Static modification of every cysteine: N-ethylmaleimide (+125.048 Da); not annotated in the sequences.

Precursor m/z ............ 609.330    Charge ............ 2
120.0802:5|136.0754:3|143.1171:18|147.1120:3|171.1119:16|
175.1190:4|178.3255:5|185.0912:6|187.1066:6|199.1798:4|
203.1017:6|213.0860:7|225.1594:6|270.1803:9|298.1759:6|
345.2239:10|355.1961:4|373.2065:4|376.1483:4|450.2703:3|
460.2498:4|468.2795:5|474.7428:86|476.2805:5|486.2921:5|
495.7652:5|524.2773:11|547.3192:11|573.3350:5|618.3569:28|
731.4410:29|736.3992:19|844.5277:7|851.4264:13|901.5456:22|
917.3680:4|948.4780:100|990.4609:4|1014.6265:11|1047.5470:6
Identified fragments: Y immonium (136.0754), a2 (143.1171), b2 (171.1119), y1 (175.1190), int PD-CO (185.0912), int PD (213.0860), b3 (270.1803), y3 (345.2239), int PDY (376.1483), y4 (460.2498), y8²⁺ (474.7428), y9²⁺ (524.2773), y5 (573.3350), y6 (736.3992), y7 (851.4264), y8 (948.4780), y9 (1047.5470)
Peptide: GIVPDYIDGIR
Conf.: near certain
Also possible: none
Modified residues: none
Calculated mass: 1216.6452 Da
Backbone bonds with an ion: 8 of 10
Measured neutral mass: 1216.645 Da
Order not fixed by the main ion series: G1-I2, G9-I10

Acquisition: Organisms in this study: Yarrowia lipolytica and Rhodotorula toruloides. Sample conditions: strain: IFO0880; material: cells; method: label-free data-dependent acquisition, Orbitrap Fusion Lumos. Digested with trypsin. Precursor fragmentation: HCD.